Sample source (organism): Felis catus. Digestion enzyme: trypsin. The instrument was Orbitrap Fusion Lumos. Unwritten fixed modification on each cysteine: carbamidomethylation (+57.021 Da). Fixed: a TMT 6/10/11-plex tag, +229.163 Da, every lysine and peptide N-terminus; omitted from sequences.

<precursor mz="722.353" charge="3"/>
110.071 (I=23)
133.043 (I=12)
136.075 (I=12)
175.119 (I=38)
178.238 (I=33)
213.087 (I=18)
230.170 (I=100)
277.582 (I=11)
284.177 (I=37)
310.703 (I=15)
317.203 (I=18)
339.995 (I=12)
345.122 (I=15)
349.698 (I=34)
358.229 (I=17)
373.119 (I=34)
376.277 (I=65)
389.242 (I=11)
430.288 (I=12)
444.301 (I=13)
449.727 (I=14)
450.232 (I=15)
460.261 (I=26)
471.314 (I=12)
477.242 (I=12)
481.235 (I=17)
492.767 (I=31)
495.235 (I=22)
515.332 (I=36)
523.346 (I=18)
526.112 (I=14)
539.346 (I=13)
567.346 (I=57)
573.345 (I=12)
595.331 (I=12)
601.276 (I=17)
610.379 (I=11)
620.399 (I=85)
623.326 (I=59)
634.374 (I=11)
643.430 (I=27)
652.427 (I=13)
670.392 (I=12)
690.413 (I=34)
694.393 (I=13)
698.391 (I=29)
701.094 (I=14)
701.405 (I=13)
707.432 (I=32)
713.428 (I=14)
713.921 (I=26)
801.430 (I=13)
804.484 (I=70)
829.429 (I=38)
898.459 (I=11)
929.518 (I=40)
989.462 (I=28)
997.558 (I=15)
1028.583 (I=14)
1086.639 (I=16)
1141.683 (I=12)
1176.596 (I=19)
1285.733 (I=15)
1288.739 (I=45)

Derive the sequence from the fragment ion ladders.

The neutral mass of the precursor (m/z 722.353, 3+) is 2164.037 Da.

y ions read from the C-terminal end; the starting point is water plus a proton (19.018):
y1 376.277: +357.259 = K(+229.16)
y2 523.346: +147.069 = F
y3 620.399: +97.053 = P
y4 707.432: +87.033 = S
y5 804.484: +97.052 = P
y(n) 1176.596: +372.112 = a stretch that the mass alone does not identify
The whole peptide (MH+) lies 988.45 above the last y ion, matching a stretch that the mass alone does not identify

The b series goes from the N-terminus, and its starting value is a proton (1.007):
b1 317.203: +316.196 = S with the terminal +229.16
b2 430.288: +113.085 = L/I
b3 567.346: +137.058 = H
b4 698.391: +131.045 = M
b5 829.429: +131.038 = M
b6 989.462: +160.033 = C(+57.02)

These steps get as far as SLHMMC[372.112]PSPFK, leaving the gaps open. Any L could be I.

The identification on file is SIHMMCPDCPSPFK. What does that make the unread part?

372.112 Da is PDC(+57.02), whose residues add up to 372.110.
Calculated mass 2164.034 Da; observed 2164.037 Da.

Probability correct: 0.99
Fragment ions: imm H = 110.071, imm C(cam) = 133.043, internal-PD = 213.087, cleaved tag = 230.170, b(3)(2+) = 284.177, y(3)(2+) = 310.703, b(1) = 317.203, internal-CPS = 345.122, b(4)(2+) = 349.698, internal-CPD = 373.119, y(1) = 376.277, b(2) = 430.288, b(6)(2+) = 495.235, y(2) = 523.346, b(3) = 567.346, b(8)(2+) = 601.276, y(3) = 620.399, a(4) = 670.392, b(4) = 698.391, y(4) = 707.432, a(5) = 801.430, y(5) = 804.484, b(5) = 829.429, b(6) = 989.462, y(8) = 1176.596